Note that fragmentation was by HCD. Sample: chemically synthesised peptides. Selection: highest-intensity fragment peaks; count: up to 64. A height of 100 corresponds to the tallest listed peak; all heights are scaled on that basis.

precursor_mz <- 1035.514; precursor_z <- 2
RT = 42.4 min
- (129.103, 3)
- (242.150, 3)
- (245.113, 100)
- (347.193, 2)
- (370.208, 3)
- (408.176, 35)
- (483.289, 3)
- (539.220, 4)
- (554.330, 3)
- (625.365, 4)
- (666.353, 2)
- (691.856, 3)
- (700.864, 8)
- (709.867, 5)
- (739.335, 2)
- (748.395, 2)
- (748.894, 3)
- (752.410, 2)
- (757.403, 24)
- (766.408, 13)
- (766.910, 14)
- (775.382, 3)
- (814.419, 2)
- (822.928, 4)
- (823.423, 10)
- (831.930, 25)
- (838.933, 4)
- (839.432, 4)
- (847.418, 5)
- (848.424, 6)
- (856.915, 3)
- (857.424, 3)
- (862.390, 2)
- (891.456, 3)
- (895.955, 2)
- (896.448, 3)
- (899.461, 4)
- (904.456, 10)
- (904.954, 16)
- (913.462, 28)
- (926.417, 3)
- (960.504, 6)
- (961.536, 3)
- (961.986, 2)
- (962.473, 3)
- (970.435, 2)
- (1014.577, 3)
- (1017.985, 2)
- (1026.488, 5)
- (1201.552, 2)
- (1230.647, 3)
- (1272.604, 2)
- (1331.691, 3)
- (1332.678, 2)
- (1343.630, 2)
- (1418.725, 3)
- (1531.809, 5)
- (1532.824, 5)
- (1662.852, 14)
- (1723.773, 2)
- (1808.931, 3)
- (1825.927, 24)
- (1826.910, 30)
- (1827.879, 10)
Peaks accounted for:
245.113: y2
408.176: y3
913.462: b16(2+)
831.930: b15(2+)
1825.927: b16
757.403: b14-H2O(2+)
904.954: b16-NH3(2+)
766.910: b14(2+) iso1
1662.852: b15
766.408: b14(2+)
823.423: b15-NH3(2+)
904.456: b16-H2O(2+)
700.864: b13-H2O(2+)
1532.824: b14 iso1
1531.809: b14
709.867: b13(2+)
822.928: b15-H2O(2+)
539.220: y4
625.365: b6
370.208: b3
1014.577: b9
1418.725: b13
483.289: b4
1331.691: b12
242.150: b2
554.330: b5
1230.647: b11
666.353: b12(2+)
961.986: b17(2+)
739.335: y6
Candidates:
#1 IQQIAAKNFTDTSLMYPE, 99%
Formula: C92H144N22O30S; Matched intensity: 74%; Order not shown by the fragments: I1-Q2, K7-F9, T10-D11